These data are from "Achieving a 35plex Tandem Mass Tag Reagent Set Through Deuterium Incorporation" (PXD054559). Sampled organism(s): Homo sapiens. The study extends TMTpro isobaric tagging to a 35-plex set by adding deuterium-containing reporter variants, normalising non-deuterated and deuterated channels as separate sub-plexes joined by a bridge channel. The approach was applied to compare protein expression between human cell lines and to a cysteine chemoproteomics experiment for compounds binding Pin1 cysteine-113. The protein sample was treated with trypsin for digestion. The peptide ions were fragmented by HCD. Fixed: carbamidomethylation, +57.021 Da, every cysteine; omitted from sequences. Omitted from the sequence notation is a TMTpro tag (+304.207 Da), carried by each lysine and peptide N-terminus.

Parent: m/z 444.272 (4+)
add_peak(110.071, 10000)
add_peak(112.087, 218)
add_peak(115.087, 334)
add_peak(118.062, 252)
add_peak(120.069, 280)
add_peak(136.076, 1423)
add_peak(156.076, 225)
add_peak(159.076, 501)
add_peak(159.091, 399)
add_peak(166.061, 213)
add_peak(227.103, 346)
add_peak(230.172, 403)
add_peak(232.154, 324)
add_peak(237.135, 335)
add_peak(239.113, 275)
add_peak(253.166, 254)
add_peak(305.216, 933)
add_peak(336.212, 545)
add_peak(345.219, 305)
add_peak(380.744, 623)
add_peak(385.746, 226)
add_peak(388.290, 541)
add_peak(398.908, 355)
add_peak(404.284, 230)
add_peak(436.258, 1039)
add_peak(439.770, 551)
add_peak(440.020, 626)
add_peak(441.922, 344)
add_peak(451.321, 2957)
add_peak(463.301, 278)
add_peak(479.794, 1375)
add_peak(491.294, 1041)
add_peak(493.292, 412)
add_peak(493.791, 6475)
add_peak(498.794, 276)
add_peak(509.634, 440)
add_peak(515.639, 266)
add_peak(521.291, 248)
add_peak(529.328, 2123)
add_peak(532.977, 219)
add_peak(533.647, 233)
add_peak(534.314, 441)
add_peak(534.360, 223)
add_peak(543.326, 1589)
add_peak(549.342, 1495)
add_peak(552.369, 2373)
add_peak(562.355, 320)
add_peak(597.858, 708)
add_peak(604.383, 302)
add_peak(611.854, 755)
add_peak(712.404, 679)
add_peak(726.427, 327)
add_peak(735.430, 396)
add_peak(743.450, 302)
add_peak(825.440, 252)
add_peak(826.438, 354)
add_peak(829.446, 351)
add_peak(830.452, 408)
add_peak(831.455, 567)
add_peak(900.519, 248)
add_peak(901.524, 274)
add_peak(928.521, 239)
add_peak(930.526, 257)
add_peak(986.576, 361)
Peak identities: 451.321: y1, 552.369: y2, 345.219: y3++, 491.294: b1, 604.383: b2, 380.744: b3++, 986.576: b5, 493.791: b5++, 543.326: b6++, 611.854: b7++, 441.922: b8+++, 534.360: y2-H2O, 336.212: y3-H2O++, 385.746: y4-H2O++, 900.519: y5-NH3, 498.794: y6-H2O++, 743.450: b3-NH3, 463.301: a1, 439.770: p-H2O++++, 440.020: p-NH3++++, 227.103: internal PE, 237.135: internal VH, 239.113: internal HT, 110.071: imm(H), 112.087: imm(R-NH3), 159.091: imm(W), 305.216: intact tag, 901.524: y5-NH3 isotope
First choice: WLRPEVHTK
Match probability: 99%
Other possibilities: none
Modified residues: only the fixed ones; Backbone bonds with an ion: 7 of 8; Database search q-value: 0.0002